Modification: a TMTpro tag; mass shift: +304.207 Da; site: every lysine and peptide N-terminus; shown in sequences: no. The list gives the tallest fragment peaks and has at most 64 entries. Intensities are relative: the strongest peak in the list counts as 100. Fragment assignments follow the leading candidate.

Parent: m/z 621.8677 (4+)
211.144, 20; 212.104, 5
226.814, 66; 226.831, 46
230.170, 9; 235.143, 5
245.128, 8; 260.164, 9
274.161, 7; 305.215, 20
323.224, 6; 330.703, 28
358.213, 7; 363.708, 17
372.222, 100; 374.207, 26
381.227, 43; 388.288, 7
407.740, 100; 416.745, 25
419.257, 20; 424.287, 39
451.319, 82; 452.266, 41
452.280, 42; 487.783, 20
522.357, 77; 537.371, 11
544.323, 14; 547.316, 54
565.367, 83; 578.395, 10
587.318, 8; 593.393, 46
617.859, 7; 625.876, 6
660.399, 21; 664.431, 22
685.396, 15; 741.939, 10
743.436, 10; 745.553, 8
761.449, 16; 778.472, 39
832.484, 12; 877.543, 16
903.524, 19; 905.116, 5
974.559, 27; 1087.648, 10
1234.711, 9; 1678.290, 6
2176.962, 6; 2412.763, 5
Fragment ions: 451.32 = y1, 522.36 = y2, 593.39 = y3, 664.43 = y4, 778.47 = y5, 877.54 = y6, 625.88 = y9^2, 419.26 = b1, 547.32 = b2, 660.40 = b3, 761.45 = b4, 832.48 = b5, 903.52 = b6, 974.56 = b7, 1087.65 = b8, 1234.71 = b9, 381.23 = y5-NH3^2, 743.44 = b4-H2O, 358.21 = int LFP, 374.21 = int PLY, 587.32 = int PLYVN, 305.22 = tag ion
Sequence: NQLTAAALFPLYVNAAAK
Chance of being right: 99%
Mods: only the fixed ones
Chemical formula: C103[13C]14H188N24[15N]4O30
Theoretical neutral mass: 2483.4397 Da
Precursor mass error: +0.8 ppm
Explained intensity: 43%
Backbone bonds with an ion: 15 of 17
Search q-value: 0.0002

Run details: Enzyme used for proteolysis: trypsin. What were the spectra measured on? Orbitrap Fusion Lumos.